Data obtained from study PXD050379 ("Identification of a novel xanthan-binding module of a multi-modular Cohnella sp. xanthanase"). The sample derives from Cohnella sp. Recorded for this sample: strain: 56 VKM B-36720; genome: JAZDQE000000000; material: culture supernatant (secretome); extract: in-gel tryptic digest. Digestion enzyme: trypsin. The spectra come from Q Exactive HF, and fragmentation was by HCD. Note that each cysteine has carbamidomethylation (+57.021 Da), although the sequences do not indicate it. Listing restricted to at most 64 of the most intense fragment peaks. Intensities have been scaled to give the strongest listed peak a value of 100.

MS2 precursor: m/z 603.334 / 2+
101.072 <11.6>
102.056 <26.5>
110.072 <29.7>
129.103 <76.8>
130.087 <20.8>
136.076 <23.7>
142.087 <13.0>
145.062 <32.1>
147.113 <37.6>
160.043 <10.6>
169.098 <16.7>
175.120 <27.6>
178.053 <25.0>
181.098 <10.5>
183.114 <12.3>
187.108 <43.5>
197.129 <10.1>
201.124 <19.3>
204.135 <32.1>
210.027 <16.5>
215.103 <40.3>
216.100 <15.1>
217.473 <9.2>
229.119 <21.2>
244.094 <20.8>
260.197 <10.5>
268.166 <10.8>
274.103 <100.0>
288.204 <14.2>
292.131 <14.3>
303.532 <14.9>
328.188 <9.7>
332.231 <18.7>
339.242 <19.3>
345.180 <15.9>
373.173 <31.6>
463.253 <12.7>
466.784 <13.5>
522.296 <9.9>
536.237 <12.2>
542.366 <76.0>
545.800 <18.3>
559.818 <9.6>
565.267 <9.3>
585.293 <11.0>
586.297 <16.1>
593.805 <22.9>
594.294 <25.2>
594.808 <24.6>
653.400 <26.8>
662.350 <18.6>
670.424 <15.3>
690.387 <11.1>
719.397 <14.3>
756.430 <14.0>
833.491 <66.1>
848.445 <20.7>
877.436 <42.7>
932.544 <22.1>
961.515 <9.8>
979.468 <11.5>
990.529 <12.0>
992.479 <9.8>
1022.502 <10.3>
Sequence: SGEVYQPLKGK
Confidence: 99%
Mods: none | Chemical formula: C54H88N14O17 | Explained intensity: 56% | Cleavages seen: 9 of 10 | Source protein: Ornithine carbamoyltransferase (argF, A0ABT6TU46) | Protein positions: 47-57
Assignments: 147.11 [y(1)] | 204.14 [y(2)] | 332.23 [y(3)] | 542.37 [y(5)] | 670.42 [y(6)] | 833.49 [y(7)] | 932.54 [y(8)] | 466.78 [y(8)^2] | 559.82 [y(10)^2] | 145.06 [b(2)] | 274.10 [b(3)] | 373.17 [b(4)] | 536.24 [b(5)] | 129.10 [y(1)-H2O] | 130.09 [y(1)-NH3] | 187.11 [y(2)-NH3] | 653.40 [y(6)-NH3] | 522.30 [y(9)-H2O^2] | 345.18 [a(4)] | 201.12 [int. EV-CO] | 229.12 [int. EV] | 292.13 [int. YQ] | 339.24 [int. PLK] | 101.07 [imm. Q] | 102.06 [imm. E] | 136.08 [imm. Y]